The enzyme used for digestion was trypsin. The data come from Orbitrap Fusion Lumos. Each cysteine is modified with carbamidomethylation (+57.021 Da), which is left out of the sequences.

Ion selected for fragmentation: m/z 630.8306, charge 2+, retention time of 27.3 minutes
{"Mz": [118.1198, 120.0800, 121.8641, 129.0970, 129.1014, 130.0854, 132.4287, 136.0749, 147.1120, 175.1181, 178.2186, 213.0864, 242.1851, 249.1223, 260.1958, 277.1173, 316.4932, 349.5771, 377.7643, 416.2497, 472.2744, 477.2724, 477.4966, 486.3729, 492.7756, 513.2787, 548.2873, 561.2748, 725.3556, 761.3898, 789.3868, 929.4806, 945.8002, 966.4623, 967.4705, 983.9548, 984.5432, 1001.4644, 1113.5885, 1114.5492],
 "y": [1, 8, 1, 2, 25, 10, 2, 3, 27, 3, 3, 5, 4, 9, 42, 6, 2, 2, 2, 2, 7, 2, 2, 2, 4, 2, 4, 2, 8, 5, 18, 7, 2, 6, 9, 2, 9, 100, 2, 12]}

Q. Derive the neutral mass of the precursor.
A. Applying (m/z − 1.00728) × 2 yields 1259.647 Da.

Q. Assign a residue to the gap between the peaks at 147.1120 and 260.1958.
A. Spacing 113.0838 -> leucine or isoleucine (L/I), residue mass 113.0841.

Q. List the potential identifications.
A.
1. FEAGRVEPDIK - 0.99

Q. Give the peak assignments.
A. 120.0800 (imm(F)) | 129.1014 (y1-H2O) | 130.0854 (y1-NH3) | 147.1120 (y1) | 213.0864 (int. PD) | 242.1851 (y2-H2O) | 249.1223 (a2) | 260.1958 (y2) | 277.1173 (b2) | 472.2744 (y4) | 492.7756 (y9++) | 548.2873 (y10-H2O++) | 561.2748 (b5) | 761.3898 (a7) | 789.3868 (b7) | 984.5432 (y9) | 1001.4644 (b9) | 1113.5885 (y10) | 1114.5492 (b10)

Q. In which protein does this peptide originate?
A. D-lactate dehydrogenase (Cytochrome) (Fjoh_4811, A5FAF2), residues 537 to 547.

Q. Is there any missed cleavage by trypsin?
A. The missed-cleavage count is 1, with no cut after R5.

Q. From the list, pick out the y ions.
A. y1, y2, y4, y9 and y10.